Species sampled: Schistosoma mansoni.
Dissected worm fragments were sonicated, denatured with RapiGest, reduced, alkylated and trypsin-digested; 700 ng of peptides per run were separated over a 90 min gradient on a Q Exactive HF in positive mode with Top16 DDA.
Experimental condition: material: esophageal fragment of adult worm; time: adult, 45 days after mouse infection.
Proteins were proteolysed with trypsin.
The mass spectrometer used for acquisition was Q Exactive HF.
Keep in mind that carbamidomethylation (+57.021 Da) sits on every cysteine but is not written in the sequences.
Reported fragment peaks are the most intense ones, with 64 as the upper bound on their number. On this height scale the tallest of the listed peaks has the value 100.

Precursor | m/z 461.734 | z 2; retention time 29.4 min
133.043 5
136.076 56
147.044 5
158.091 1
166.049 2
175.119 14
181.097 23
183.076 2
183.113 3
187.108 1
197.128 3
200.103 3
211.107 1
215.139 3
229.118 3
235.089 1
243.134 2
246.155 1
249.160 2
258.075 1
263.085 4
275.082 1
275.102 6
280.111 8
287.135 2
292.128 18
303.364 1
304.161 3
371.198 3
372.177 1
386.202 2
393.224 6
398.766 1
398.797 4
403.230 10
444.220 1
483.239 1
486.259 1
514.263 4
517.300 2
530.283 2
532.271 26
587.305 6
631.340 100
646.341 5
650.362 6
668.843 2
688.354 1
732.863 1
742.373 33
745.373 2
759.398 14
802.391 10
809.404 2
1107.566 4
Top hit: YQVEVER, confident, 99%
Calculated monoisotopic mass: 921.4556 Da | Share of listed intensity explained: 70% | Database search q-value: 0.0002 | Protein match: Kinesin heavy chain (A0A3Q0KBF8) | Order taken from the database: none
Fragment matches: 136.076 [immonium Y] | 158.091 [y(1)-NH3+] | 175.119 [y(1)+] | 211.107 [internal-VE-H2O] | 229.118 [internal-VE] | 275.102 [b(2)-NH3+] | 287.135 [y(2)-NH3+] | 292.128 [b(2)+] | 304.161 [y(2)+] | 371.198 [y(6)-H2O++] | 386.202 [y(3)-NH3+] | 403.230 [y(3)+] | 514.263 [y(4)-H2O+] | 532.271 [y(4)+] | 631.340 [y(5)+] | 742.373 [y(6)-NH3+] | 759.398 [y(6)+]